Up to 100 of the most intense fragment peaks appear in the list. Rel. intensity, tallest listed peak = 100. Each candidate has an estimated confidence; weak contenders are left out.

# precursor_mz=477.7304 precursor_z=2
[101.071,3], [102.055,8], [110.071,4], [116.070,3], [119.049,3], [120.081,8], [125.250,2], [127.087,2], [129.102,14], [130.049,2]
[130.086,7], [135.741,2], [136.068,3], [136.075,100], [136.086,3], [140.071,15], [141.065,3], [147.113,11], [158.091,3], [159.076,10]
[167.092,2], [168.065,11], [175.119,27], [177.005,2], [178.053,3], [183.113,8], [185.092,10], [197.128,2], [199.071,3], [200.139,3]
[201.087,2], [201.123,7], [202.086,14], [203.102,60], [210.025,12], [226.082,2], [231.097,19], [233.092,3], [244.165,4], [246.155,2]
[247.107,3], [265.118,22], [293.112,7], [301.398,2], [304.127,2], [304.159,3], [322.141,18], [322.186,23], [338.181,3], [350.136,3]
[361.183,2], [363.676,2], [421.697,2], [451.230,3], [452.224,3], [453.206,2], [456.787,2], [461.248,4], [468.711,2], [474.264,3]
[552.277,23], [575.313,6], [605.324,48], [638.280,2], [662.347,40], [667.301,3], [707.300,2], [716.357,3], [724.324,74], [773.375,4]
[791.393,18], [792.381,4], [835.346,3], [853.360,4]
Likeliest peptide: YESTIE(+57.02)R
Estimated confidence: 75%
Next best: other (prob. 25%)
Neutral mass: 953.446 Da
Assignments: imm E 102.055; imm Y 136.075; y1-NH3 158.091; y1 175.119; a2 265.118; b2 293.112; y2 361.183; y3 474.264; y4 575.313; y5 662.347; y6-H2O 773.375; y6 791.393

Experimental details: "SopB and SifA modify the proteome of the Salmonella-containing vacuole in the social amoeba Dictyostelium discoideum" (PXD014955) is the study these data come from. Organisms in this study: Dictyostelium discoideum and Salmonella enterica subsp. enterica serovar Typhimurium str. 14028S. Sample details: fraction: gel slice 5. Enzymatic digestion was performed using trypsin. How were the spectra acquired? On Q Exactive, using HCD.